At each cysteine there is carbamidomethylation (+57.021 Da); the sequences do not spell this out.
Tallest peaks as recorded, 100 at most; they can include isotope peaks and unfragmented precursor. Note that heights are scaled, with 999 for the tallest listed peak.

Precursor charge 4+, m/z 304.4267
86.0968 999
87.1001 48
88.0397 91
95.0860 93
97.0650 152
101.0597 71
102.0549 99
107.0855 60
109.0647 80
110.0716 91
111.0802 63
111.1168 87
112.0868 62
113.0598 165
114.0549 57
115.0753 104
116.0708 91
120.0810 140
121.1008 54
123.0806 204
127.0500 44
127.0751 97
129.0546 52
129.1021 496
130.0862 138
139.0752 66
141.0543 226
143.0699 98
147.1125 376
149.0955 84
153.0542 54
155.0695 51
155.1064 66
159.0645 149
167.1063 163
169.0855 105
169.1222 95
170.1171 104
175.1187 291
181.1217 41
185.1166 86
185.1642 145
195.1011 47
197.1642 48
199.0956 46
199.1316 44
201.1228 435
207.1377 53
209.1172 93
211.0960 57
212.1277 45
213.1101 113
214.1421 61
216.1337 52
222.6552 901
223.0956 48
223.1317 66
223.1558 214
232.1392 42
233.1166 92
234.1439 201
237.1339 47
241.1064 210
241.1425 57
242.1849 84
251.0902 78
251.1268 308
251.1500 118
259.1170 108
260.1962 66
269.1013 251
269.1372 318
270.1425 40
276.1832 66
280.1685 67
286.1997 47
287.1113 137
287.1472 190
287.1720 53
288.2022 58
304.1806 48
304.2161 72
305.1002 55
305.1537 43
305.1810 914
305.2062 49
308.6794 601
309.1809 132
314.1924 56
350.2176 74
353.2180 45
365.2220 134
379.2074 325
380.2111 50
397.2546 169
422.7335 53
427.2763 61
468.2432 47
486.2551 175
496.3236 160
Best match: KLEDLGDLRR - 0.99
Mods: none
Formula: C51H91N17O17
Backbone bonds with an ion: 8 of 9
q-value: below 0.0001
Protein: Protein Hook homolog 3 (Hook3, Q8BUK6)
Position in protein: 326-335
Organism: Mus musculus
Precursor neutral mass: 1213.678 Da
Residues whose order the peaks leave open: K1-L2
Fragment ions:
immonium L/I	86.0968
immonium L/I+i	87.1001
immonium D	88.0397
immonium E	102.0549
y2^3	111.0802
immonium R-NH3	112.0868
y1	175.1187
y3-NH3^2	214.1421
y3^2	222.6552
y3^2+i	223.1558
b2	242.1849
y4^2	280.1685
y5^2	308.6794
y5^2+i	309.1809
y2-NH3	314.1924
b3-H2O	353.2180
y6^2	365.2220
y7^2	422.7335
y3-NH3	427.2763
b4-H2O	468.2432
b4	486.2551

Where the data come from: Taxonomy: Mus musculus. Experimental condition: strain: Pkd1 flox/flox; Pax8rtTA; TetOCre; material: primary kidney cell culture; extract: anti-Anks3 immunoprecipitate, 75 kDa gel band. enzyme=trypsin. Recorded on Q Exactive Plus.